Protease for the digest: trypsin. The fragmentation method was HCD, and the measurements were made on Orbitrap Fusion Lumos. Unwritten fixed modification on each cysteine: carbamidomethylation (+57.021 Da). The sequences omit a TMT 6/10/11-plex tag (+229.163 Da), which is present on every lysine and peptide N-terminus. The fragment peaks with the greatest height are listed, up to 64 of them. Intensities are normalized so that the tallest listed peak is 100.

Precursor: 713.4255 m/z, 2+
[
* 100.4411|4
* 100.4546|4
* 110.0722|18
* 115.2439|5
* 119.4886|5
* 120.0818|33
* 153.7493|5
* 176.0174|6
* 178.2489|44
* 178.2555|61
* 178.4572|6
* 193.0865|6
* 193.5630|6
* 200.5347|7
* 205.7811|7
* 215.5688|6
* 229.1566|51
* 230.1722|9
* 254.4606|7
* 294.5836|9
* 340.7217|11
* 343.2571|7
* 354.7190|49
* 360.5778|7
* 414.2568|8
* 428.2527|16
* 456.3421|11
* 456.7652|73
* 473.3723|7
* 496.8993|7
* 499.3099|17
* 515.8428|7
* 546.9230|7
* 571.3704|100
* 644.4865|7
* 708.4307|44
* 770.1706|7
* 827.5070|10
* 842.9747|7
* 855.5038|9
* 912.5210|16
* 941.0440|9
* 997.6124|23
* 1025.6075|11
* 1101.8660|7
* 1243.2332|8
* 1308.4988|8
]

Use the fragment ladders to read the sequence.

A neutral mass of 1424.836 Da follows from the precursor at m/z 713.4255 with charge 2+.

For the b series, read from the N-terminus and start from a proton (1.007):
b1 343.2571: +342.2498 = L/I with the terminal +229.16
b2 456.3421: +113.0850 = L/I
b3 571.3704: +115.0283 = D
b4 708.4307: +137.0603 = H
b5 855.5038: +147.0731 = F
b6 912.5210: +57.0172 = G
b7 1025.6075: +113.0865 = L/I
Step from the last b ion to MH+ less water: 382.23 = a stretch that the mass alone does not identify

Putting the steps together: LLDHFGL[382.23]. This is not a full sequence. L = Leu or Ile.

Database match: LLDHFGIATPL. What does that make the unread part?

382.23 Da is ATPL, whose residues add up to 382.222.
Whole peptide: calculated 1424.823 Da, measured 1424.836.

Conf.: 99%
Annotation:
b3: 571.3704
b6 2+: 456.7652
y2: 229.1566
b4: 708.4307
immonium F: 120.0818
a7: 997.6124
immonium H: 110.0722
b5 2+: 428.2527
b6: 912.5210
b7: 1025.6075
b2: 456.3421
a5: 827.5070
b5: 855.5038
tag ion: 230.1722
b1: 343.2571